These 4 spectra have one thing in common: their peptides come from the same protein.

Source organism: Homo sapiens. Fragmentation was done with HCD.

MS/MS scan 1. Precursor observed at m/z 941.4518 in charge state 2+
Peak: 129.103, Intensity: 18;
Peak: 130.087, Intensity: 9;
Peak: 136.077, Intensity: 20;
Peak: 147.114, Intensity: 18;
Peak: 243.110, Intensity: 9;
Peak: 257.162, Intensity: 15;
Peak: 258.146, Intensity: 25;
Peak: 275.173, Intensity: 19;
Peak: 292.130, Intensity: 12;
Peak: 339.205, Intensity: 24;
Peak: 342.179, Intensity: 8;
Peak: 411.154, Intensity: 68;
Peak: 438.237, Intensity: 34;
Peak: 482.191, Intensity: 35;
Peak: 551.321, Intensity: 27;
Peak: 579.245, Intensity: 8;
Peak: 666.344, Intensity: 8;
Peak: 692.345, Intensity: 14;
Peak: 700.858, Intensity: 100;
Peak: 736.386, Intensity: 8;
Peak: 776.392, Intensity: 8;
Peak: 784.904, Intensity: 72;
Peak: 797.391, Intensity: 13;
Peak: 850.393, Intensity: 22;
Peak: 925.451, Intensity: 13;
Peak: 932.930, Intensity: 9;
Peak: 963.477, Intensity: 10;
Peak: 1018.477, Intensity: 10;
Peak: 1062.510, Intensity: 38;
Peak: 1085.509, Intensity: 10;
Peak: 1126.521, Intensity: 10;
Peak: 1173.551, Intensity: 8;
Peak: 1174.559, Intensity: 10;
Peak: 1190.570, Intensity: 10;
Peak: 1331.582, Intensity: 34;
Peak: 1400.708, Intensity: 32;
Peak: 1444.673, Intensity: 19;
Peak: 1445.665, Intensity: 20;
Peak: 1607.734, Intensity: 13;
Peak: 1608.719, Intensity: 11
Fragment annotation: 147.114 (y1+), 275.173 (y2+), 438.237 (y3+), 551.321 (y4+), 797.391 (y6+), 925.451 (y7+), 1062.510 (y8+), 1190.570 (y9+), 1400.708 (y11+), 700.858 (y11++), 784.904 (y13++), 411.154 (b4+), 482.191 (b5+), 579.245 (b6+), 1085.509 (b10+), 1331.582 (b12+), 1444.673 (b13+), 1607.734 (b14+), 129.103 (y1-H2O+), 130.087 (y1-NH3+), 257.162 (y2-H2O+), 258.146 (y2-NH3+), 1173.551 (y9-NH3+), 692.345 (y11-NH3++), 776.392 (y13-NH3++), 932.930 (precursor-NH3++), 292.130 (int(YQ)), 339.205 (int(PLQ)), 136.077 (Imm-Y), 1174.559 (y9-NH3+ 13C), 1445.665 (b13+ 13C)
Candidate peptides:
1. [-17.0265]-QSDPAPLQHQMDIYQK	99%

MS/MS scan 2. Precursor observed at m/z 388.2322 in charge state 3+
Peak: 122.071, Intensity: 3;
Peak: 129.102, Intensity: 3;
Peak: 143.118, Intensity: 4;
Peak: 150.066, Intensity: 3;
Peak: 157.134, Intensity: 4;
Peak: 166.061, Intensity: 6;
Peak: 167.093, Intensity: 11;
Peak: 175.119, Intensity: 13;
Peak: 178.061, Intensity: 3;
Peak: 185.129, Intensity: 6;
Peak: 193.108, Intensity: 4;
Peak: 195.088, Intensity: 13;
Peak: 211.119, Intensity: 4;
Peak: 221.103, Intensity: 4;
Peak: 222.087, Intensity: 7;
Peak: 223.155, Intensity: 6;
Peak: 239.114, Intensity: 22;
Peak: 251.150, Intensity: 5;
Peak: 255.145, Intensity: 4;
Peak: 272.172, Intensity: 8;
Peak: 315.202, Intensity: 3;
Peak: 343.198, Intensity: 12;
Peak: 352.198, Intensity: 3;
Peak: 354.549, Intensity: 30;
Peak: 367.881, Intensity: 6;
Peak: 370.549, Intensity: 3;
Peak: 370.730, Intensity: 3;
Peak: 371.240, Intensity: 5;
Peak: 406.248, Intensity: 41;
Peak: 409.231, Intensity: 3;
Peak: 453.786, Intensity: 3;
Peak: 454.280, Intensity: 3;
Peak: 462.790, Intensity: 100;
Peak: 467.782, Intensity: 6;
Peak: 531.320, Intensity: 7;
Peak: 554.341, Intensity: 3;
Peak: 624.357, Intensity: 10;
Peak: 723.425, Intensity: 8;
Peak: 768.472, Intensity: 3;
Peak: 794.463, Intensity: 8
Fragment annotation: 175.119 (y1+), 272.172 (y2+), 371.240 (y3+), 370.730 (y6++), 406.248 (y7++), 462.790 (y8++), 531.320 (y9++), 354.549 (y9+++), 239.114 (b2+), 352.198 (b3+), 255.145 (y2-NH3+), 624.357 (y5-NH3+), 723.425 (y6-NH3+), 794.463 (y7-NH3+), 454.280 (y8-NH3++), 221.103 (b2-H2O+), 211.119 (a2+), 157.134 (int(LA-CO)), 185.129 (int(LA)), 223.155 (int(HL-CO)), 251.150 (int(HL))
Candidate peptides:
1. THLAVNRVPR	99%

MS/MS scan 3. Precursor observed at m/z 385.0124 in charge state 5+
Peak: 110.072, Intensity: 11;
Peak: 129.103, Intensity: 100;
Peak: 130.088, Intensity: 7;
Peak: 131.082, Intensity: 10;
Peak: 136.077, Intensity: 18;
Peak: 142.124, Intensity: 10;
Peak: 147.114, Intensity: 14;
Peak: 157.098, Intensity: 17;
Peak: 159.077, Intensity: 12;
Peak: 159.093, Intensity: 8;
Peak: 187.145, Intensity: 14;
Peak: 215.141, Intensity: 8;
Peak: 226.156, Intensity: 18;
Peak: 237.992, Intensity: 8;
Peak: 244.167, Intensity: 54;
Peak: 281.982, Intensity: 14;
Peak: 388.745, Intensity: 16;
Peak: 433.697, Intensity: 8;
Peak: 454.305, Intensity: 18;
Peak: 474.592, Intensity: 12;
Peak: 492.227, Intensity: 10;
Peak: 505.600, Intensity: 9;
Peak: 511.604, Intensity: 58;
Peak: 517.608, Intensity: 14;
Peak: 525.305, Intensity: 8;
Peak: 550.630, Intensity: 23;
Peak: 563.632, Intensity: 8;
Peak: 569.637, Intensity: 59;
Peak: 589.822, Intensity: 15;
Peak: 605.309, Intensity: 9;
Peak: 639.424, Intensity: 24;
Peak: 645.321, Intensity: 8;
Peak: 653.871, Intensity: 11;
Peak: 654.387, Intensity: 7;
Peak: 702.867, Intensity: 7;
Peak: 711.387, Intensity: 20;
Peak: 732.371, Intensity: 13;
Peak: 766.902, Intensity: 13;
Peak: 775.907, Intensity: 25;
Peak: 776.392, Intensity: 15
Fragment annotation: 147.114 (y1+), 244.167 (y2+), 454.305 (y4+), 639.424 (y6+), 388.745 (y7++), 525.305 (y9++), 589.822 (y10++), 653.871 (y11++), 711.387 (y12++), 474.592 (y12+++), 775.907 (y13++), 517.608 (y13+++), 550.630 (y14+++), 569.637 (y15+++), 215.141 (b2+), 129.103 (y1-H2O+), 130.088 (y1-NH3+), 226.156 (y2-H2O+), 702.867 (y12-NH3++), 766.902 (y13-H2O++), 187.145 (a2+), 131.082 (int(TG-CO)), 157.098 (int(GV)), 159.077 (int(TG)), 110.072 (Imm-H), 159.093 (Imm-W)
Candidate peptides:
1. ITGVEDKESWHGKPLPK	99%

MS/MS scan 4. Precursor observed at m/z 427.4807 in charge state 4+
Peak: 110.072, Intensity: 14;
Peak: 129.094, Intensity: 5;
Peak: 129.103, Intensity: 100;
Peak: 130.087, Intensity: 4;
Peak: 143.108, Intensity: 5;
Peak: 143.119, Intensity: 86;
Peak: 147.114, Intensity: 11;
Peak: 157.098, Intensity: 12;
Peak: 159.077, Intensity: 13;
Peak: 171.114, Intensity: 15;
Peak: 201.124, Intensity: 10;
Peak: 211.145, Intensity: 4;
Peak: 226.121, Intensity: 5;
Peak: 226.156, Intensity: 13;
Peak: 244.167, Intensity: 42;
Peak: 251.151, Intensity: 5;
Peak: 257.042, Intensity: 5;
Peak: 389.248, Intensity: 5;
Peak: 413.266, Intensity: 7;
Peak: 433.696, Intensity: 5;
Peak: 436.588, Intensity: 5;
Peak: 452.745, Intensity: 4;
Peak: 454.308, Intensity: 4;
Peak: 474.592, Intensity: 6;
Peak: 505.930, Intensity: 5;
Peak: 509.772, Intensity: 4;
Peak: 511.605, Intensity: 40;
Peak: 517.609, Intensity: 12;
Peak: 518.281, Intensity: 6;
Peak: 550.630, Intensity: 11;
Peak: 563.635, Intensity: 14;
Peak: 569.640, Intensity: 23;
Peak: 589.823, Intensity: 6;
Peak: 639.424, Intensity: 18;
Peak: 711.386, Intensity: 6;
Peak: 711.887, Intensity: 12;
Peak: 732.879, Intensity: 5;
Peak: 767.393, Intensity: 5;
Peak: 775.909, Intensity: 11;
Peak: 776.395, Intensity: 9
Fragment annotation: 147.114 (y1+), 244.167 (y2+), 454.308 (y4+), 639.424 (y6+), 589.823 (y10++), 711.386 (y12++), 474.592 (y12+++), 775.909 (y13++), 517.609 (y13+++), 550.630 (y14+++), 157.098 (b2+), 130.087 (y1-NH3+), 226.156 (y2-H2O+), 767.393 (y13-NH3++), 129.103 (a2+), 569.640 (precursor+++), 211.145 (int(PL)), 110.072 (Imm-H)
Candidate peptides:
1. GVEDKESWHGKPLPK	99%

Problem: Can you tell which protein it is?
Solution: Transketolase (TKT, P29401).

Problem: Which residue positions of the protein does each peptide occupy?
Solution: QSDPAPLQHQMDIYQK (189-204), ITGVEDKESWHGKPLPK (248-264), GVEDKESWHGKPLPK (250-264), THLAVNRVPR (585-594).

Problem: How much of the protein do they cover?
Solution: 43/623 residues (7%).